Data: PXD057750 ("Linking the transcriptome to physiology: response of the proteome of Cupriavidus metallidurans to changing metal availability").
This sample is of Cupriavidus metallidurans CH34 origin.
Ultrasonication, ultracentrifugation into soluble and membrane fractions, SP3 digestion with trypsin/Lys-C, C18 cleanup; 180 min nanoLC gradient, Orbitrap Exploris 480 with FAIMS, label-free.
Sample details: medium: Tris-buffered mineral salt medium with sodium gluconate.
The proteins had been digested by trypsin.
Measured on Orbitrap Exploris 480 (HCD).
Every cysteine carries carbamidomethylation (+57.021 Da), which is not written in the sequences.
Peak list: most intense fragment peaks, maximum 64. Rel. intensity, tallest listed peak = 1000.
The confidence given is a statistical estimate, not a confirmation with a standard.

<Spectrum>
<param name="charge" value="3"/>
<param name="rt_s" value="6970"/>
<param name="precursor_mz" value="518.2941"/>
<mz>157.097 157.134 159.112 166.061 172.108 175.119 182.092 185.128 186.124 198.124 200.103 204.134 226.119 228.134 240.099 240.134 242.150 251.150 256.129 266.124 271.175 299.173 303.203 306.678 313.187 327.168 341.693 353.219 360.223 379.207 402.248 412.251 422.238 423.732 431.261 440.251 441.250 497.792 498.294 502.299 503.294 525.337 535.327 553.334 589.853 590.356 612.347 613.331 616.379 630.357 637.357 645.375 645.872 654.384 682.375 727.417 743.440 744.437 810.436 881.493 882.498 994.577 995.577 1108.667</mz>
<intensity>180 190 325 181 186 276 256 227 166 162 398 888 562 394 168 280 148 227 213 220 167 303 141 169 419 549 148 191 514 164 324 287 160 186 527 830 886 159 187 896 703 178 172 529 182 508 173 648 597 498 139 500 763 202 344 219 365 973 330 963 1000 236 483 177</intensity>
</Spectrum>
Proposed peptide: SPAALLEQLQAAGVGK
How sure: near certain
Lower-ranked matches: none
Mods: none
Precursor mass error: -1.0 ppm
Bonds covered: 12 of 15
From protein: Translation initiation factor IF-2 (infB, Q1LLR6)
Residues: 16-31
Organism: Cupriavidus metallidurans
Order not fixed by the main ion series: S1-A3, G15-K16
Peak labels: y6 (502.30), y2 (204.13), b5 (440.25), y7-NH3 (613.33), b4 (327.17), b6 (553.33), y5 (431.26), y4 (360.22), y7 (630.36), internal LQA (313.19), internal AAG (200.10), a3 (228.13), y8 (743.44), b7 (682.38), b8 (810.44), a4 (299.17), internal PAA (240.13), b3 (256.13), a7 (654.38), internal PAAL (353.22), a2 (157.10), a6 (525.34), b6-H2O (535.33), y2-H2O (186.12), b5-H2O (422.24), y3 (303.20)
Looks chimeric with: GSVQAIIHQLTGGIR, charge 3, m/z 517.30; its peaks: y1 (175.12), y4 (402.25), y5 (503.29), y6 (616.38), y7 (744.44), y8 (881.49), y9 (994.58)